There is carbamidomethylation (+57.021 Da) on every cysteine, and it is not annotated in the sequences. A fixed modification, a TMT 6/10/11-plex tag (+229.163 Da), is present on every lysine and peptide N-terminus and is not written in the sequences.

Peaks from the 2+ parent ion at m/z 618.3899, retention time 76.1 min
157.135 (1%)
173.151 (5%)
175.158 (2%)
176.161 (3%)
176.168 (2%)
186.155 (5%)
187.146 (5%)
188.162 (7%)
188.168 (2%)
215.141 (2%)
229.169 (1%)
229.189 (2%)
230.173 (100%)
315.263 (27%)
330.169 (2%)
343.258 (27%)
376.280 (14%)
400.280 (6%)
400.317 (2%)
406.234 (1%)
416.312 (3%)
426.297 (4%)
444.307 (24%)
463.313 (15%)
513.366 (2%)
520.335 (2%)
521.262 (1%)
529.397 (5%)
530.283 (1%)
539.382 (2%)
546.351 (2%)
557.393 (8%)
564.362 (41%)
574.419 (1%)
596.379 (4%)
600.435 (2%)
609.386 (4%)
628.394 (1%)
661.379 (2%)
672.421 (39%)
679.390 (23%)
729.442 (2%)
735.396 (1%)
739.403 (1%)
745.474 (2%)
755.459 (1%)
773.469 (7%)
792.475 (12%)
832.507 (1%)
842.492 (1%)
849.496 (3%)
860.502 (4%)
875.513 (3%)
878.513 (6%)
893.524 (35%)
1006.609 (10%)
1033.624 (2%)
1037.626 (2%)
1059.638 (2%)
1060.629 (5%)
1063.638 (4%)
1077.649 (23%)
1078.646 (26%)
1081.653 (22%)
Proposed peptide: ITIDTSK
Confidence: 99%
Next best: none in contention
Molecular formula: C49[13C]8H100N10[15N]2O17 | Explained intensity: 72% | Bonds covered: 6 of 6 | From protein: 4Fe-4S ferredoxin-type domain-containing protein (Dhaf_3088, B8G050) | Species: Desulfitobacterium hafniense | Precursor neutral mass: 1234.765 Da | Order taken from the database: none
Identified fragments:
157.135 (1%) unassigned
173.151 (5%) unassigned
175.158 (2%) unassigned
176.161 (3%) unassigned
176.168 (2%) unassigned
186.155 (5%) unassigned
187.146 (5%) internal-TI-CO
188.162 (7%) unassigned
188.168 (2%) unassigned
215.141 (2%) internal-TI
229.169 (1%) unassigned
229.189 (2%) unassigned
230.173 (100%) intact tag
315.263 (27%) a(1)
330.169 (2%) internal-TID
343.258 (27%) b(1)
376.280 (14%) y(1)
400.280 (6%) unassigned
400.317 (2%) unassigned
406.234 (1%) unassigned
416.312 (3%) a(2)
426.297 (4%) b(2)-H2O
444.307 (24%) b(2)
463.313 (15%) y(2)
513.366 (2%) unassigned
520.335 (2%) unassigned
521.262 (1%) unassigned
529.397 (5%) a(3)
530.283 (1%) unassigned
539.382 (2%) b(3)-H2O
546.351 (2%) y(3)-H2O
557.393 (8%) b(3)
564.362 (41%) y(3)
574.419 (1%) unassigned
596.379 (4%) unassigned
600.435 (2%) unassigned
609.386 (4%) p-H2O++
628.394 (1%) unassigned
661.379 (2%) y(4)-H2O
672.421 (39%) b(4)
679.390 (23%) y(4)
729.442 (2%) unassigned
735.396 (1%) unassigned
739.403 (1%) unassigned
745.474 (2%) a(5)
755.459 (1%) b(5)-H2O
773.469 (7%) b(5)
792.475 (12%) y(5)
832.507 (1%) a(6)
842.492 (1%) b(6)-H2O
849.496 (3%) unassigned
860.502 (4%) b(6)
875.513 (3%) y(6)-H2O
878.513 (6%) unassigned
893.524 (35%) y(6)
1006.609 (10%) unassigned
1033.624 (2%) unassigned
1037.626 (2%) unassigned
1059.638 (2%) unassigned
1060.629 (5%) unassigned
1063.638 (4%) unassigned
1077.649 (23%) unassigned
1078.646 (26%) unassigned
1081.653 (22%) unassigned

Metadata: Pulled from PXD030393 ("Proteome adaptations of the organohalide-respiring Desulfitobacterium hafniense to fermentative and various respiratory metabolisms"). The sample was taken from Desulfitobacterium hafniense DCB-2. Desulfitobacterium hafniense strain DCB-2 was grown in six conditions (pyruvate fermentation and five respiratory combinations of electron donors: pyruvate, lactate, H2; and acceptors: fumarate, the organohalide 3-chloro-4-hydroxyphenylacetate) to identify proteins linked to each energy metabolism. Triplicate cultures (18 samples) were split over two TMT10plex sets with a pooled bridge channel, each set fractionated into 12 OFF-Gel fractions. Experimental condition: strain: DCB-2; material: cells; extract: OFF-Gel peptide fraction; fraction: 06. The sample was digested using trypsin. The fragmentation method was HCD, and the measurements were made on Orbitrap Fusion Lumos.